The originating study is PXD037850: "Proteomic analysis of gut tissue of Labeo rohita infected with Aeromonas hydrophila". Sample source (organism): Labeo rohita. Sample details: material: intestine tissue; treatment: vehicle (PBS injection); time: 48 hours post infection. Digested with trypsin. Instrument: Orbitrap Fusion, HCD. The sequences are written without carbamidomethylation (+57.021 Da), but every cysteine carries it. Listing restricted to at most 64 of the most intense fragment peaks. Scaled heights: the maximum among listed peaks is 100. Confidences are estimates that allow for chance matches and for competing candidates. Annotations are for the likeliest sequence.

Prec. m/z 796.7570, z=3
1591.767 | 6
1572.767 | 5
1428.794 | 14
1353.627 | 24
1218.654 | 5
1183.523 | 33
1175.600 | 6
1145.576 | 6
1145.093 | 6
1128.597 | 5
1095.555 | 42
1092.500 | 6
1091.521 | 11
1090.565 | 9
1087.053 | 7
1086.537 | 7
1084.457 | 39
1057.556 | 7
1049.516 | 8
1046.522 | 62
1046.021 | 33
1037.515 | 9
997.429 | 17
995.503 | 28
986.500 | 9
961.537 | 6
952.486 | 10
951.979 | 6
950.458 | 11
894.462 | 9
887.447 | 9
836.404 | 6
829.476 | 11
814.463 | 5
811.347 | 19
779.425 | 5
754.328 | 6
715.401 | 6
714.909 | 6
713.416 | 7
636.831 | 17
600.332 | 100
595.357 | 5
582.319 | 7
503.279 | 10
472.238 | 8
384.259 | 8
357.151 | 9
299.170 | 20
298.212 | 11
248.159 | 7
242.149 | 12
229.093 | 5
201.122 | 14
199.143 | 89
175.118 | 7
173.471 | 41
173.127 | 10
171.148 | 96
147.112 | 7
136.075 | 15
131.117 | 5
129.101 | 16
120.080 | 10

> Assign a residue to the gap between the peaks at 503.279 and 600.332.
The interval measures 97.053 and matches proline (P), residue mass 97.053.

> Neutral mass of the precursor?
The m/z less the proton mass (1.00728), all multiplied by 3, is 2387.249 Da.

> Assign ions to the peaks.
147.112 -> y1 +K; 248.159 -> y2 +T; 503.279 -> y5 +PSA; 600.332 -> y6 +P; 713.416 -> y7 +L; 814.463 -> y8 +T; 961.537 -> y9 +F; 1090.565 -> y10 +E; 1218.654 -> y11 +K; 1428.794 -> y13 +PI; 714.909 -> y13(2+); 779.425 -> y14(2+) +E; 894.462 -> y16(2+) +TE; 951.979 -> y17(2+) +D; 995.503 -> y18(2+) +S; 1046.021 -> y19(2+) +T; 1095.555 -> y20(2+) +V; 1145.093 -> y21(2+) +V; 199.143 -> b2 +VV; 298.212 -> b3 +V; 129.101 -> y1-H2O; 582.319 -> y6-H2O; 986.500 -> y18-H2O(2+); 1037.515 -> y19-NH3(2+); 1086.537 -> y20-H2O(2+); 1087.053 -> y20-NH3(2+); 171.148 -> a2; 173.127 -> VT-CO internal; 201.122 -> VT internal; 120.080 -> immonium F; 952.486 -> y17(2+) iso1; 1046.522 -> y19(2+) iso1

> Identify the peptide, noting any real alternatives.
VVVTSDTEEPIKEFTLPPSATK (confident, 99%)

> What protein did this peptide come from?
Collagen alpha-1(XII) chain (H4Q32_015172, A0ABQ8LPL7), residues 15 to 36.